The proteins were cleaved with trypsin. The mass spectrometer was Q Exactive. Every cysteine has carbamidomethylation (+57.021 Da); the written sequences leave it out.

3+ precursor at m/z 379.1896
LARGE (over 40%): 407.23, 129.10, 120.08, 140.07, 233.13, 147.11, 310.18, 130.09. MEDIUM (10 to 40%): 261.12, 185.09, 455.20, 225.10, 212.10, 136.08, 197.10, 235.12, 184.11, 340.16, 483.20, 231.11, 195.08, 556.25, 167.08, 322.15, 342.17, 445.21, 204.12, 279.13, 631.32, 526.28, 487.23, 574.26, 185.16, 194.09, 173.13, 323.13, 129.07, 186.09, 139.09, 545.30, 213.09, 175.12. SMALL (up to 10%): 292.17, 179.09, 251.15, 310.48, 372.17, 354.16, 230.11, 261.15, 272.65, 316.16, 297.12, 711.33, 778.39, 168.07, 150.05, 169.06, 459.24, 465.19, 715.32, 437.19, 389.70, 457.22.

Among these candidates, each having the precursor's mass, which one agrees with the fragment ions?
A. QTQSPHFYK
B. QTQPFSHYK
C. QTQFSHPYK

C, namely QTQFSHPYK. A count of matched b and y ions gives 6 for A, 5 for B and 10 for C.

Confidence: very strong, 99%
Explained peaks: 147.11 is y1 | 310.18 is y2 | 407.23 is y3 | 204.12 is y3++ | 272.65 is y4++ | 631.32 is y5 | 316.16 is y5++ | 778.39 is y6 | 389.70 is y6++ | 230.11 is b2 | 129.10 is y1-H2O | 130.09 is y1-NH3 | 292.17 is y2-H2O | 526.28 is y4-H2O | 445.21 is y7-NH3++ | 212.10 is b2-H2O | 213.09 is b2-NH3 | 340.16 is b3-H2O | 487.23 is b4-H2O | 574.26 is b5-H2O | 197.10 is internal SH-CO | 225.10 is internal SH | 233.13 is internal PY-CO | 235.12 is internal HP | 261.12 is internal PY | 322.15 is internal SHP | 354.16 is internal FSH-H2O | 372.17 is internal FSH | 120.08 is F immonium | 136.08 is Y immonium